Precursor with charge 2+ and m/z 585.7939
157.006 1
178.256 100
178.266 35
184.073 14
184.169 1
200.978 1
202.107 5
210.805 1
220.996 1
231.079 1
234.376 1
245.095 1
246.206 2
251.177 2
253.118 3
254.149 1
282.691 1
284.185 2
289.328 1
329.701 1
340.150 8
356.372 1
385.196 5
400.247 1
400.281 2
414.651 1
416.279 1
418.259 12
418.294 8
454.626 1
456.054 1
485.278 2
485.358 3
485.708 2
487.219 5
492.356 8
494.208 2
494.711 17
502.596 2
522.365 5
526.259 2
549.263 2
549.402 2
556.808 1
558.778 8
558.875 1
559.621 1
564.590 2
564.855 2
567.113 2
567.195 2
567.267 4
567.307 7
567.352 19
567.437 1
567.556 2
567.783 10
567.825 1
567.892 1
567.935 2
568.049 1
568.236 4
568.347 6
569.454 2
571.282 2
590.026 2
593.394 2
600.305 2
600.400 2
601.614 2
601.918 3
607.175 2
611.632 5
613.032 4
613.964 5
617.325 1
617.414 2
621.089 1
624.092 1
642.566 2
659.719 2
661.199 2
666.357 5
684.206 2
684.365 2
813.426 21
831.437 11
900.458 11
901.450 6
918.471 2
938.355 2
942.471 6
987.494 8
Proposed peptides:
1) EVADRLFSSF: 99%
Elemental formula: C53H79N13O17
Error: +1.3 ppm
Explained intensity: 20%
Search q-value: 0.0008
Organism: Homo sapiens
Order taken from the database: E1-V2, A3-R5, S9-F10
Ion assignments: y(2)+ 253.118; y(3)+ 340.150; y(4)+ 487.219; b(5)+ 571.282; y(5)+ 600.305; b(6)-H2O+ 666.357; b(6)+ 684.365; b(7)-H2O+ 813.426; b(7)+ 831.437; b(8)-H2O+ 900.458; b(8)-NH3+ 901.450; b(8)+ 918.471; y(8)+ 942.471; b(9)-H2O+ 987.494

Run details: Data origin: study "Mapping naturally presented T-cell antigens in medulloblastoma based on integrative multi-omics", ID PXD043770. The biological source of the sample is Homo sapiens. Sample conditions: material: brain tumor tissue; clinical group: medulloblastoma; extract: HLA class I immunoprecipitation (W6/32). The samples were not digested with a protease. Measured on Orbitrap Fusion Lumos (CID).